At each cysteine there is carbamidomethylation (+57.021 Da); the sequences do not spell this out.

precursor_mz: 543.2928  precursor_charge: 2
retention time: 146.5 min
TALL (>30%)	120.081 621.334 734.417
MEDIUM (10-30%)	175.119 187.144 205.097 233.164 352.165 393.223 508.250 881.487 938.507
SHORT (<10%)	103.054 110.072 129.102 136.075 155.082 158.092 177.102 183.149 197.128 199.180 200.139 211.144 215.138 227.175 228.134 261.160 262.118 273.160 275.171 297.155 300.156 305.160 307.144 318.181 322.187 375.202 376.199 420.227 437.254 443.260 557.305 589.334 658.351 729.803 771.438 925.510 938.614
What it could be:
1) FGFLLDAFR - secure
PTMs: none | Formula: C54H76N12O12 | Calculated mass: 1084.5706 Da | Precursor mass error: +0.4 ppm | Intensity explained: 80% | Bond coverage: 8 of 8 | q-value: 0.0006 | Observed mass: 1084.571 Da | Order not shown by the fragments: none
Annotated peaks:
ion	m/z
y1	175.119
y2	322.187
y3	393.223
y4	508.250
y5	621.334
y6	734.417
y7	881.487
y8	938.507
b2	205.097
b3	352.165
y1-NH3	158.092
y2-NH3	305.160
y3-NH3	376.199
a2	177.102
internal LL-CO	199.180
internal LL	227.175
internal FL-CO	233.164
internal FL	261.160
internal LDA	300.156
internal GFL	318.181
immonium F	120.081
Probable second peptide in the scan: TIFNLLGPLTNPAGAK (3+), giving b2 215.138, y3 275.171, y5 443.260, y6 557.305, b5 589.334, y7 658.351, y8 771.438, y10 925.510

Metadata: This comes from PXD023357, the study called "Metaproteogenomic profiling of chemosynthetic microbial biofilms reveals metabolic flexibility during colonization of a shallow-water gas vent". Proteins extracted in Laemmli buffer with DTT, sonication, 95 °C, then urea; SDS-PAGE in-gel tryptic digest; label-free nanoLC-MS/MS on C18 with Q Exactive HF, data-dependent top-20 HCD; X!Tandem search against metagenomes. Recorded for this sample: organism: microbial mat metagenome (Epsilon- and Gammaproteobacteria); material: filamentous microbial biofilm; setting: shallow-water marine gas vent, about 3 m depth; extract: total protein, Laemmli buffer and urea, in-gel trypsin digest; method: label-free nanoLC-MS/MS, C18, Q Exactive HF, data-dependent acquisition. Proteins were subjected to digestion with trypsin.